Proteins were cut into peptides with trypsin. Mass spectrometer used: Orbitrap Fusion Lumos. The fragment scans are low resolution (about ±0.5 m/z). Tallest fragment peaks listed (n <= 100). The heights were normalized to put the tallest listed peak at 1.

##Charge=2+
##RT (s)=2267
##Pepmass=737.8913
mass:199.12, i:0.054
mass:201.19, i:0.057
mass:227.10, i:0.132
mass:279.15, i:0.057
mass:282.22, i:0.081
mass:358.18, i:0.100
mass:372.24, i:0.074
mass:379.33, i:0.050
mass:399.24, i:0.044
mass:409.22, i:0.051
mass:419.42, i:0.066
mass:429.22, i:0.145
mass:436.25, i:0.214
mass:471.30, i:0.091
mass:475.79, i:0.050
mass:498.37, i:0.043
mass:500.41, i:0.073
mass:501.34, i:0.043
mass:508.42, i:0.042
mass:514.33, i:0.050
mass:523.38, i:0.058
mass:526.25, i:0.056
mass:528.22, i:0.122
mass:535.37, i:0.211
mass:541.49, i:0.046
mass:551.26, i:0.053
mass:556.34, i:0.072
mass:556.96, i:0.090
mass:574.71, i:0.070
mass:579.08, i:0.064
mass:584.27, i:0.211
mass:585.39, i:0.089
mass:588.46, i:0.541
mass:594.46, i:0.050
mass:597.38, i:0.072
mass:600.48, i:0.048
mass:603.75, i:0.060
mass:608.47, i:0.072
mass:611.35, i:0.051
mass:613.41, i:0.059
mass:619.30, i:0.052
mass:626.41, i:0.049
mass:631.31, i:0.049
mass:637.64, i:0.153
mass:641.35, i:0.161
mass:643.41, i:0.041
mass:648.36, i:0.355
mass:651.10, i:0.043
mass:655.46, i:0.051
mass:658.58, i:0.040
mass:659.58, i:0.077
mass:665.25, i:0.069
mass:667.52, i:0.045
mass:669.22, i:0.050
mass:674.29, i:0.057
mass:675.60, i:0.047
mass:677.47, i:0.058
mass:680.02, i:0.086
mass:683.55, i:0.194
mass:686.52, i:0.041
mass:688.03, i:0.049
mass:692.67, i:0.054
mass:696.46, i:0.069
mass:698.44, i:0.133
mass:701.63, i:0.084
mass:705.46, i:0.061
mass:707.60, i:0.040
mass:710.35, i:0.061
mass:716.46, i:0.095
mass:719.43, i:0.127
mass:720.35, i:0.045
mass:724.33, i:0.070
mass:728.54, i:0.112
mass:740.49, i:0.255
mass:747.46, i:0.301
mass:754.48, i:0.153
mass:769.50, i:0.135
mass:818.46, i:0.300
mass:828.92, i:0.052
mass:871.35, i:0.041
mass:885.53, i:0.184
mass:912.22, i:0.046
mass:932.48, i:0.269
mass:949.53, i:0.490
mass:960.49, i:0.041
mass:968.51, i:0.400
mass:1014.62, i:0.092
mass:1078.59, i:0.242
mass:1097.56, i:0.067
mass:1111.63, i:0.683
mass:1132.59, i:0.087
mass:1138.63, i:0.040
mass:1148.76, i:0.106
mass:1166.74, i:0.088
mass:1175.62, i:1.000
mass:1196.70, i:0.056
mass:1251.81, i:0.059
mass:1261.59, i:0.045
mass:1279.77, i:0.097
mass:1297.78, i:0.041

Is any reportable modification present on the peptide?
Yes. What should be reported: oxidation on M13.

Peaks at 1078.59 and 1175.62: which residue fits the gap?
A gap of 97.03 fits proline (P), residue mass 97.05.

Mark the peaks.
y4 at 436.25, y5 at 535.37, y6 at 648.36, y7 at 747.46, y8 at 818.46, y9 at 949.53, y10 at 1078.59, y11 at 1175.62, y11++ at 588.46, b2 at 201.19, b5 at 526.25, b7 at 728.54, y6-NH3 at 631.31, y9-NH3 at 932.48, b3-H2O at 282.22, b5-H2O at 508.42, b7-H2O at 710.35, a5 at 498.37

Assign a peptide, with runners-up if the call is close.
{"LSVPEMAVLVGGM(ox)R": "99%"}

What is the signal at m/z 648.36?
m/z 648.36 corresponds to y6, i.e. the last 6 residues (LVGGMR), charge 1+.

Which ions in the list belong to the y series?
y4, y5, y6, y7, y8, y9, y10 and y11.

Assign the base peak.
It is y11 at m/z 1175.62: the last 11 residues (PEMAVLVGGMR), charge 1+.

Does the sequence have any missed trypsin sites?
None present.